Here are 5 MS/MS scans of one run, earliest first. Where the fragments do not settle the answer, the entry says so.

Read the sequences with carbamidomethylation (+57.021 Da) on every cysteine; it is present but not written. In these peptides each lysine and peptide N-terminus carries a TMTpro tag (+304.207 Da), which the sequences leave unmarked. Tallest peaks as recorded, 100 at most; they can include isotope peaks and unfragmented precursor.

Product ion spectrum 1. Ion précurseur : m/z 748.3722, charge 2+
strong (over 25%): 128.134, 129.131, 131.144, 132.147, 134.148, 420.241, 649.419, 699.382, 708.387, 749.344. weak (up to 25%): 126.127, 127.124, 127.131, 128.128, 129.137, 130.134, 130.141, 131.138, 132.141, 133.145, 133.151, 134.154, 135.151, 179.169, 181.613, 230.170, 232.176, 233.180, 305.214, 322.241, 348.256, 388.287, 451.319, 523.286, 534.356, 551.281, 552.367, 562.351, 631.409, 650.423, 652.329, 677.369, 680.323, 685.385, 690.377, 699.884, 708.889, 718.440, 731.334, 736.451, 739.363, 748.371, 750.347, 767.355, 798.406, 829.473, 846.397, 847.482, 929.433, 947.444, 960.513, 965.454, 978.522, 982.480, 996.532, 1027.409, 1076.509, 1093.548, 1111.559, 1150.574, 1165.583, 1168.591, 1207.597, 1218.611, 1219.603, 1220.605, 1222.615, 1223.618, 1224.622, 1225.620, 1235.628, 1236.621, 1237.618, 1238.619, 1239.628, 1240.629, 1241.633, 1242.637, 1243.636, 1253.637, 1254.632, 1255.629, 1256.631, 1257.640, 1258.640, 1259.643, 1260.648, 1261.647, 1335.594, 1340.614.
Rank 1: DMES[Phospho]PTK, 0.99
Order not shown by the fragments: none
What each peak is:
126.127: tag reporter
127.124: tag reporter
127.131: tag reporter
128.128: tag reporter
128.134: tag reporter
129.131: tag reporter
129.137: tag reporter
130.134: tag reporter
130.141: tag reporter
131.138: tag reporter
131.144: tag reporter
132.141: tag reporter
132.147: tag reporter
133.145: tag reporter
133.151: tag reporter
134.148: tag reporter
134.154: tag reporter
135.151: tag reporter
305.214: intact tag
420.241: b1
451.319: y1
523.286: a2
534.356: y2-H2O
551.281: b2
552.367: y2
631.409: y3-H2O
649.419: y3
650.423: y3 iso1
652.329: a3
680.323: b3
699.382: p-H3PO4^2
699.884: p-H3PO4^2 iso1
718.440: y4-H3PO4
739.363: p-H2O^2
748.371: p^2
798.406: y4-H2O
846.397: b5-H3PO4
847.482: y5-H3PO4
947.444: b6-H3PO4
978.522: y6-H3PO4
1027.409: b6-H2O
1076.509: y6

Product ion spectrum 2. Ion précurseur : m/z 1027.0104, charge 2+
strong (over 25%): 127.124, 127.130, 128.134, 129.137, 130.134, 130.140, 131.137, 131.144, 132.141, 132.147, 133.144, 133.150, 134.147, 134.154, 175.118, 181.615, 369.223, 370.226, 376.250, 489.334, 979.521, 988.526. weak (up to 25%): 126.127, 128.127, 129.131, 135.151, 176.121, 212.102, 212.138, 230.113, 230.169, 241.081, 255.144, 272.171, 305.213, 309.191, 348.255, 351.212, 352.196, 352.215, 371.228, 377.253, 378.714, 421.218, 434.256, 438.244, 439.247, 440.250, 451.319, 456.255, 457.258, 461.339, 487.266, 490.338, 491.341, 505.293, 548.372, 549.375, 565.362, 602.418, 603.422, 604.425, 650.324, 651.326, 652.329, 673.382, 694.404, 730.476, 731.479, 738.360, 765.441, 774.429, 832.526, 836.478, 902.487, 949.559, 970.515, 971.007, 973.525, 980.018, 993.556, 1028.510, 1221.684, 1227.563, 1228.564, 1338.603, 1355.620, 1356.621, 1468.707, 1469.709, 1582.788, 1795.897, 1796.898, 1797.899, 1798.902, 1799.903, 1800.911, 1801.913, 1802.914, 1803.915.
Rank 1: ALIQTCLNSPDS[Phospho]PPR, 0.85 or ALIQTCLNS[Phospho]PDSPPR, 0.15
The fragments leave the site open.
Order not shown by the fragments: T5-S12
What each peak is under the best match:
126.127: tag reporter
127.124: tag reporter
127.130: tag reporter
128.127: tag reporter
128.134: tag reporter
129.131: tag reporter
129.137: tag reporter
130.134: tag reporter
130.140: tag reporter
131.137: tag reporter
131.144: tag reporter
132.141: tag reporter
132.147: tag reporter
133.144: tag reporter
133.150: tag reporter
134.147: tag reporter
134.154: tag reporter
135.151: tag reporter
175.118: y1
176.121: y1 iso1
255.144: y2-NH3
272.171: y2
305.213: intact tag
348.255: a1
351.212: y3-H2O
352.196: y3-NH3
352.215: y3-H2O iso1
369.223: y3
370.226: y3 iso1
371.228: y3 iso2
376.250: b1
377.253: b1 iso1
438.244: y4-H3PO4
461.339: a2
489.334: b2
490.338: b2 iso1
491.341: b2 iso2
602.418: b3
650.324: y6-H3PO4
730.476: b4

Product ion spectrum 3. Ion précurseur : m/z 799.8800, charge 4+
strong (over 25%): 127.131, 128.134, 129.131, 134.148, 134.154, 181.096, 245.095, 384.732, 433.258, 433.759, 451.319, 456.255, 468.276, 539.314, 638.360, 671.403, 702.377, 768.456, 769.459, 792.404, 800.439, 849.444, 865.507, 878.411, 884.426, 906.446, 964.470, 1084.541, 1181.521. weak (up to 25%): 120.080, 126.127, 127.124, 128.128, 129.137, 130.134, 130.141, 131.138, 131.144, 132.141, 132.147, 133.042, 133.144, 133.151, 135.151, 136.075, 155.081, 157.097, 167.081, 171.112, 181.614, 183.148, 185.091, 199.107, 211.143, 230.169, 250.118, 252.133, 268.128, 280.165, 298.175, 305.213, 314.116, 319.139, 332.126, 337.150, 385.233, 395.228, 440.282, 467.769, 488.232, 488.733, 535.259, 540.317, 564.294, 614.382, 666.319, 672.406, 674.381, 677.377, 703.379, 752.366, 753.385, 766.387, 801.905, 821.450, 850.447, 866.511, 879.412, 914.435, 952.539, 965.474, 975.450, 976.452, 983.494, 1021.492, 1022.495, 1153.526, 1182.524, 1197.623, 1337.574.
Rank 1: YAYFNGCSSPTAPLS[Phospho]PM[Oxidation]SPPGYK, 0.45 or YAYFNGCSS[Phospho]PTAPLSPM[Oxidation]SPPGYK, 0.35 or YAYFNGCSSPT[Phospho]APLSPM[Oxidation]SPPGYK, 0.10 or YAYFNGCS[Phospho]SPTAPLSPM[Oxidation]SPPGYK, 0.10
The fragments leave the site open.
What each peak is under the best match:
120.080: Imm-F
126.127: tag reporter
127.124: tag reporter
127.131: tag reporter
128.128: tag reporter
128.134: tag reporter
129.131: tag reporter
129.137: tag reporter
130.134: tag reporter
130.141: tag reporter
131.138: tag reporter
131.144: tag reporter
132.141: tag reporter
132.147: tag reporter
133.042: Imm-C(cam)
133.144: tag reporter
133.151: tag reporter
134.148: tag reporter
134.154: tag reporter
135.151: tag reporter
136.075: Imm-Y
252.133: internal PPG
305.213: intact tag
314.116: internal PM[Oxidation]S-H2O
319.139: internal FNG
332.126: internal PM[Oxidation]S
384.732: y4^2
385.233: y4^2 iso1
433.258: y5^2
433.759: y5^2 iso1
440.282: a1
451.319: y1
467.769: y6-H2O^2
468.276: b1
539.314: b2
540.317: b2 iso1
614.382: y2
671.403: y3
672.406: y3 iso1
674.381: a3
702.377: b3
703.379: b3 iso1
768.456: y4
769.459: y4 iso1
821.450: a4
849.444: b4
850.447: b4 iso1
865.507: y5
866.511: y5 iso1
952.539: y6
1337.574: b9-NH3

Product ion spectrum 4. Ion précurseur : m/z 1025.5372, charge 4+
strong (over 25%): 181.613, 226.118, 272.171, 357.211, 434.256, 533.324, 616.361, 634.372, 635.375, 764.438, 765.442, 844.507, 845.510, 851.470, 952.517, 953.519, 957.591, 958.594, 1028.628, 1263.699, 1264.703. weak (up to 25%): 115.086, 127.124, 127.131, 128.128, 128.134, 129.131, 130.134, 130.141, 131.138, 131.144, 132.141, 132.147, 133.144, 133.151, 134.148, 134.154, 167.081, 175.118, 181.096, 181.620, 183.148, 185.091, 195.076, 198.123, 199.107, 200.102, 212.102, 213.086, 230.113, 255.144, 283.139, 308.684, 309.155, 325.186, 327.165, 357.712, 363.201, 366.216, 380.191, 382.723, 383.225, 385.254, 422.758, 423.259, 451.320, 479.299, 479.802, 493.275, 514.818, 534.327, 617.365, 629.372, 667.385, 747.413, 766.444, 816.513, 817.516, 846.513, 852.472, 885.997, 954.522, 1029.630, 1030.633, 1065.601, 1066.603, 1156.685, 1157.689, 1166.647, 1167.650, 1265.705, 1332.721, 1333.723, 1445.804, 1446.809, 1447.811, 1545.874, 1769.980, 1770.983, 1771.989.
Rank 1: EVTPILAQTQSSGPQTSTTPQVLS[Phospho]PTITSPPNALPR, 0.99
Order not shown by the fragments: P4-I5, T9-S24, P31-A33
What each peak is:
127.124: tag reporter
127.131: tag reporter
128.128: tag reporter
128.134: tag reporter
129.131: tag reporter
130.134: tag reporter
130.141: tag reporter
131.138: tag reporter
131.144: tag reporter
132.141: tag reporter
132.147: tag reporter
133.144: tag reporter
133.151: tag reporter
134.148: tag reporter
134.154: tag reporter
167.081: internal SP-H2O
175.118: y1
181.096: internal TP-H2O
185.091: internal SP
198.123: internal PQ-CO
199.107: internal TP
200.102: internal AQ
212.102: internal PN
226.118: internal PQ
230.113: internal QT
255.144: y2-NH3
272.171: y2
283.139: internal GPQ
309.155: internal PPN
325.186: internal PQV
327.165: internal PQT
380.191: internal PPNA
382.723: y7^2
383.225: y7^2 iso1
385.254: y3
434.256: b1
493.275: internal PPNAL
533.324: b2
534.327: b2 iso1
616.361: b3-H2O
617.365: b3-H2O iso1
634.372: b3
635.375: b3 iso1
667.385: y6
747.413: y7-NH3
764.438: y7
765.442: y7 iso1
766.444: y7 iso2
816.513: a5
817.516: a5 iso1
844.507: b5
845.510: b5 iso1
846.513: b5 iso2
851.470: y8
852.472: y8 iso1
952.517: y9
953.519: y9 iso1
954.522: y9 iso2
957.591: b6
958.594: b6 iso1
1028.628: b7
1029.630: b7 iso1
1030.633: b7 iso2
1065.601: y10
1066.603: y10 iso1
1156.685: b8
1157.689: b8 iso1
1166.647: y11
1167.650: y11 iso1
1263.699: y12
1264.703: y12 iso1
1265.705: y12 iso2
1332.721: y13-H3PO4
1333.723: y13-H3PO4 iso1
1445.804: y14-H3PO4
1446.809: y14-H3PO4 iso1
1447.811: y14-H3PO4 iso2
1769.980: y17-H3PO4
1770.983: y17-H3PO4 iso1
1771.989: y17-H3PO4 iso2

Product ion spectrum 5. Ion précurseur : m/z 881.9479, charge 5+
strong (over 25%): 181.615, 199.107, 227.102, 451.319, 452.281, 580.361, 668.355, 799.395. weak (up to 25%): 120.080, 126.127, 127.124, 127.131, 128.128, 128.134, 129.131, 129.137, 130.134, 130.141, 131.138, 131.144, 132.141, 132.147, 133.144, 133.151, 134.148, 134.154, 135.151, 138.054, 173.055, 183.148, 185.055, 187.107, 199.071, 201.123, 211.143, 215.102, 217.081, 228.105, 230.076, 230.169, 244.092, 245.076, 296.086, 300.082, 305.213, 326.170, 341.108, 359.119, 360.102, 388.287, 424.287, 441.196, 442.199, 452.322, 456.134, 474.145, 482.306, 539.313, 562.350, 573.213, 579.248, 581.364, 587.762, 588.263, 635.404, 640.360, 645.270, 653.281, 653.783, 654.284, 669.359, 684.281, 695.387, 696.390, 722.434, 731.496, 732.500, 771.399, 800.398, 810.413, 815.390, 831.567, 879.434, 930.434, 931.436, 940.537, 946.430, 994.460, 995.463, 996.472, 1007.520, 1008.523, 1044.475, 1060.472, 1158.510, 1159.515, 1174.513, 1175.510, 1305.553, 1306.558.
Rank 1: FSEMM[Oxidation]NNMGGDEDVDLPEVDGADDDS[Phospho]QDS[Phospho]DDEK, 0.65 or FSEM[Oxidation]MNNMGGDEDVDLPEVDGADDDS[Phospho]QDS[Phospho]DDEK, 0.15 or other, 0.20
The fragments leave the site open.
What each peak is under the best match:
120.080: Imm-F
126.127: tag reporter
127.124: tag reporter
127.131: tag reporter
128.128: tag reporter
128.134: tag reporter
129.131: tag reporter
129.137: tag reporter
130.134: tag reporter
130.141: tag reporter
131.138: tag reporter
131.144: tag reporter
132.141: tag reporter
132.147: tag reporter
133.144: tag reporter
133.151: tag reporter
134.148: tag reporter
134.154: tag reporter
135.151: tag reporter
230.076: internal GGD
244.092: internal DGA
305.213: intact tag
326.170: internal DLP
359.119: internal GGDE
360.102: internal DED
424.287: a1
441.196: internal PEVD
442.199: internal PEVD iso1
451.319: y1
452.281: b1
452.322: y1 iso1
539.313: b2
562.350: y2-H2O
580.361: y2
581.364: y2 iso1
640.360: a3
668.355: b3
669.359: b3 iso1
695.387: y3
696.390: y3 iso1
771.399: a4
799.395: b4
800.398: b4 iso1
810.413: y4
879.434: y5-H3PO4
946.430: b5
994.460: y6-H3PO4
995.463: y6-H3PO4 iso1
996.472: b6-CH4SO
1060.472: b6
1174.513: b7
1175.510: b7 iso1
1305.553: b8
1306.558: b8 iso1

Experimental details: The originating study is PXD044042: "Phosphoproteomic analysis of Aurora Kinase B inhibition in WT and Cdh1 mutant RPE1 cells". Source species: Homo sapiens. The enzyme used for digestion was trypsin. The mass spectrometer used was Orbitrap Eclipse, with HCD as the fragmentation method.